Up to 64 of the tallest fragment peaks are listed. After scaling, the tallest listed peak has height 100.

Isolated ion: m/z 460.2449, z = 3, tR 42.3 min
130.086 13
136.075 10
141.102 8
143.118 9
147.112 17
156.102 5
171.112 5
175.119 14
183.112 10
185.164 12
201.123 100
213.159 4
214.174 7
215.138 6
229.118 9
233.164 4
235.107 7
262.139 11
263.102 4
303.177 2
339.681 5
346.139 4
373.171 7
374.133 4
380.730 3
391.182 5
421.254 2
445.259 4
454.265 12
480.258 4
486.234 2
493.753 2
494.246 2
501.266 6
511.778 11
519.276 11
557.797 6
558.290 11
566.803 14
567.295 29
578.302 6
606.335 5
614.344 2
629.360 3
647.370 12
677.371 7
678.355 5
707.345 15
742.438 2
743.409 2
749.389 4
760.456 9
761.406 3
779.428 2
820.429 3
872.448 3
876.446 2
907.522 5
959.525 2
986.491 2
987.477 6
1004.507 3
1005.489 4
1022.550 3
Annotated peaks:
mz,ion
130.086,y1-17
147.112,y1
201.123,a2
229.118,b2
235.107,internal-N(deam)F-28
262.139,y2
263.102,internal-N(deam)F
373.171,y3-18
380.730,y6^2
391.182,y3
445.259,y7-18^2
454.265,y7^2
501.266,y4-18
511.778,y8^2
519.276,y4
566.803,y9-18^2
567.295,y9-17^2
629.360,y5-18
647.370,y5
742.438,y6-18
760.456,y6
907.522,y7
1022.550,y8
Candidate: DLQN(deam)FLKKEN(deam)K
ID confidence: 0.99
Other possibilities: n/a
Modified residues: deamidation on N4 and deamidation on N10 | Monoisotopic mass: 1377.7140 Da | Precursor mass error: -0.8 ppm | Share of listed intensity explained: 58% | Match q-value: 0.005 | Order not fixed by the main ion series: D1-L2

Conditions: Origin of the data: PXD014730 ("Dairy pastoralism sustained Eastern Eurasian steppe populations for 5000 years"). Recorded for this sample: organism: Homo sapiens (ancient); material: dental calculus; extract: demineralized, SP3 protein extraction. enzyme=trypsin. Acquisition was done on Q Exactive.